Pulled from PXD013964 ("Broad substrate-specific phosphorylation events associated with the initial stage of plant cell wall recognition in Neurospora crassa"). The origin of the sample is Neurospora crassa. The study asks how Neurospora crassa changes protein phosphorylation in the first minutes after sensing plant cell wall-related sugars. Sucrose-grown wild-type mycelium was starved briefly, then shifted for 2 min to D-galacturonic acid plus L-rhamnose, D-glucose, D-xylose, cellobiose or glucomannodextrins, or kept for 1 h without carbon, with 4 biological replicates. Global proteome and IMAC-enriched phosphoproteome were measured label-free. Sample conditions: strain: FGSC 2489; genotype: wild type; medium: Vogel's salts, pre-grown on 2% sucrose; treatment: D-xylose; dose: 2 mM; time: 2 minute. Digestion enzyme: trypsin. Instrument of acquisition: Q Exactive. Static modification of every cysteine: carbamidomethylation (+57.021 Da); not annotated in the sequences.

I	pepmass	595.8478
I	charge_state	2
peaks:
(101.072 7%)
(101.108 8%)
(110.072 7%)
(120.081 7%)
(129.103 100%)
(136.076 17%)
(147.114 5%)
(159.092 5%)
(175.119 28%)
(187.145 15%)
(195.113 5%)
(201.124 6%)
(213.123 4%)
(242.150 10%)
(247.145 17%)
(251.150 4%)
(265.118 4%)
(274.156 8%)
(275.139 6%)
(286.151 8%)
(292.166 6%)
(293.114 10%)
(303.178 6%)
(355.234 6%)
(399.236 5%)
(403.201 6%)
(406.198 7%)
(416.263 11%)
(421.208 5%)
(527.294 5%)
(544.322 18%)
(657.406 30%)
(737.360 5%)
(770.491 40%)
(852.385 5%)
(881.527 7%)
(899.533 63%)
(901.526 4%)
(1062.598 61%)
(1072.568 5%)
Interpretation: KYELLQLQR (confidence 99%)
Elemental formula: C54H91N15O15
Matched intensity: 66%
Cleavages seen: 8 of 8
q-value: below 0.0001
Source protein: Small ribosomal subunit protein uS4m (NAM9, Q7SA90)
Protein positions: 269-277
Taxon: Neurospora crassa
Observed mass: 1189.681 Da
Fragment matches: imm Q 101.072, a1 101.108, imm Y 136.076, y1 175.119, int LQ 242.150, int YE-CO 265.118, b2-H2O 274.156, b2-NH3 275.139, y2-NH3 286.151, b2 292.166, int YE 293.114, y2 303.178, int LLQ 355.234, y3-NH3 399.236, b3-H2O 403.201, int YEL 406.198, y3 416.263, b3 421.208, y4-NH3 527.294, y4 544.322, y5 657.406, y6 770.491, y7-H2O 881.527, y7 899.533, y8 1062.598